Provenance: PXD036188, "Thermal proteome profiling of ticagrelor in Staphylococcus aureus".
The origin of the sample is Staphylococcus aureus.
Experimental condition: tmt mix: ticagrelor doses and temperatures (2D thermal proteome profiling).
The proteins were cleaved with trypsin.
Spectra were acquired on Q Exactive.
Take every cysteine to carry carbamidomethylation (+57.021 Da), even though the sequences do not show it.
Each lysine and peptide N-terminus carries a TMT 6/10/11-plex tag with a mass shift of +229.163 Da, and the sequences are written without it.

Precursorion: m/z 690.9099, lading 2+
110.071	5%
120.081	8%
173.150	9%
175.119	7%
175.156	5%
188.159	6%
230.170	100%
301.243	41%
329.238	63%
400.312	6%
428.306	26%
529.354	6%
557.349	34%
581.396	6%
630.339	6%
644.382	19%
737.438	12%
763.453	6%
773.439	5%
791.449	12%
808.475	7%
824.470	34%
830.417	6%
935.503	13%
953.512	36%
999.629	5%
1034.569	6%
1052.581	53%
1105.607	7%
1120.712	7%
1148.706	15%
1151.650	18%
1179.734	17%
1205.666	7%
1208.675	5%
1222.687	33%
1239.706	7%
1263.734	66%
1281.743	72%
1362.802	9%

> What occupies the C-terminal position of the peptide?
Valine (V).

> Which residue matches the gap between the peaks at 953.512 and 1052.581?
Observed difference: 99.069. Matching residue: valine (V). Residue mass: 99.068.

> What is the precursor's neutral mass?
A neutral mass of 1379.805 Da follows from (m/z − 1.00728) × 2.

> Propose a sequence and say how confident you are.
1) VVESFKDV [very high, 99%]

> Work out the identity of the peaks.
ion	m/z
y4	737.438
y5	824.470
y6	953.512
y7	1052.581
b1	329.238
b2	428.306
b3	557.349
b4	644.382
b5	791.449
b6	1148.706
b7	1263.734
y6-H2O	935.503
y7-H2O	1034.569
b5-H2O	773.439
a1	301.243
a2	400.312
a3	529.354
a5	763.453
a6	1120.712
F immonium	120.081
whole tag	230.170

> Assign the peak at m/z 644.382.
The peak at m/z 644.382 comes from b4, that is, the first 4 residues (VVES), charge 1+.

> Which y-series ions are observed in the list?
y4, y5, y6 and y7.